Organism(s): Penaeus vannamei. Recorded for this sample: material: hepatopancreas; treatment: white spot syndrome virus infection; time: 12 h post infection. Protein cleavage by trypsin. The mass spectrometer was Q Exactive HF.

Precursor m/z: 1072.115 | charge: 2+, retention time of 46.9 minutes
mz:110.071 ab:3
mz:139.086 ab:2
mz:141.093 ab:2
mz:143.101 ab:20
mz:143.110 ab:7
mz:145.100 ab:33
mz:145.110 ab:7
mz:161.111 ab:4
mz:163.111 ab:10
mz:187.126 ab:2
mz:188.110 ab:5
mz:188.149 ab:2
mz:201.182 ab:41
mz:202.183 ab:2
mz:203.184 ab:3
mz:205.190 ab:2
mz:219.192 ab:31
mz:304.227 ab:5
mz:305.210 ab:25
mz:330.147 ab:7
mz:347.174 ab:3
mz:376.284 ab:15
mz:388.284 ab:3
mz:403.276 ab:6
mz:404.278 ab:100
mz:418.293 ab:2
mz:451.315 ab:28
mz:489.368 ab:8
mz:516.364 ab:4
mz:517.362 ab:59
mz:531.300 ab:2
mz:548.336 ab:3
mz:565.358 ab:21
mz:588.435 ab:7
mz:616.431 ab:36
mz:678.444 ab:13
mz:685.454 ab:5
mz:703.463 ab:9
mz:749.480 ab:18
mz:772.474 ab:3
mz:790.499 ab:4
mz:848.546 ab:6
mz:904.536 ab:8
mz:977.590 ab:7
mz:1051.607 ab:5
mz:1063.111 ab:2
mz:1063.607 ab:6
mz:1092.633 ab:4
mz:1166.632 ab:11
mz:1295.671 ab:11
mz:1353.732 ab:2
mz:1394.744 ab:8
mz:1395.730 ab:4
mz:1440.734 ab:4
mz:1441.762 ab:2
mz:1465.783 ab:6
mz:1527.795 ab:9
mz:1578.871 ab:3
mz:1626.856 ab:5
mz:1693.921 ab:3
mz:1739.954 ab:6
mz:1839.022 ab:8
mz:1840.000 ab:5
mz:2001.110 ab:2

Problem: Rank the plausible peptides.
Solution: {"[+304.2054]-VLVSSNFDEVALNK[+304.2054]": "almost certain"}

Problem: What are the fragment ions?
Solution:
  451.32 y1
  565.36 y2
  678.44 y3
  749.48 y4
  848.55 y5
  977.59 y6
  1092.63 y7
  1353.73 y9
  1527.80 y11
  1626.86 y12
  1739.95 y13
  404.28 b1
  517.36 b2
  616.43 b3
  703.46 b4
  790.50 b5
  904.54 b6
  1051.61 b7
  1166.63 b8
  1295.67 b9
  1394.74 b10
  1465.78 b11
  1578.87 b12
  548.34 y2-NH3
  685.45 b4-H2O
  772.47 b5-H2O
  376.28 a1
  489.37 a2
  588.44 a3
  1063.11 precursor-H2O++
  1063.61 precursor-NH3++
  305.21 whole tag

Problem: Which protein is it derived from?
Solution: Protein disulfide-isomerase (C7M84_022855, A0A423U5I3), residues 402 to 415 (shared; other genes: 1).